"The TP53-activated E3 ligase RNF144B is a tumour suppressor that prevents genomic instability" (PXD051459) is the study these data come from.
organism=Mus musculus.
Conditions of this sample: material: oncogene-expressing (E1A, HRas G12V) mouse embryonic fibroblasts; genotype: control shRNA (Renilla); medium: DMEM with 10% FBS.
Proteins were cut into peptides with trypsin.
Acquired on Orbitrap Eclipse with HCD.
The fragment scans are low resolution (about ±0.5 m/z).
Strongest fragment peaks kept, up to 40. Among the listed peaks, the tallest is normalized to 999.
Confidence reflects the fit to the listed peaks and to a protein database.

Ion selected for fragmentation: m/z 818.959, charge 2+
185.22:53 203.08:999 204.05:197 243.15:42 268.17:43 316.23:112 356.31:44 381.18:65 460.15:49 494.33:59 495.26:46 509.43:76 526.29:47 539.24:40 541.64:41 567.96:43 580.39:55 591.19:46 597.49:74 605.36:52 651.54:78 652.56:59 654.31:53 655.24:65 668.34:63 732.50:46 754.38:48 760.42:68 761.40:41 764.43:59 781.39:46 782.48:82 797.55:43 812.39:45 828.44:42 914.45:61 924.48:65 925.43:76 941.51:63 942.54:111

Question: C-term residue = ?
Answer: S, serine.

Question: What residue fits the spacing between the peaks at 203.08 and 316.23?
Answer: The residue mass of leucine or isoleucine (L/I) is 113.08, which matches the gap of 113.15.

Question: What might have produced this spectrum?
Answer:
  LGNAGIAALC(+57.02)PGLLLPS (prob. 99%)

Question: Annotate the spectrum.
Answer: y2 203.08; y3 316.23; b4 356.31; b6 526.29; b7 597.49; b8 668.34; b9 781.39; b10 941.51; b3-NH3 268.17; b6-NH3 509.43; b7-NH3 580.39; b9-NH3 764.43; b10-NH3 924.48

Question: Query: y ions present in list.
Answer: y2 and y3.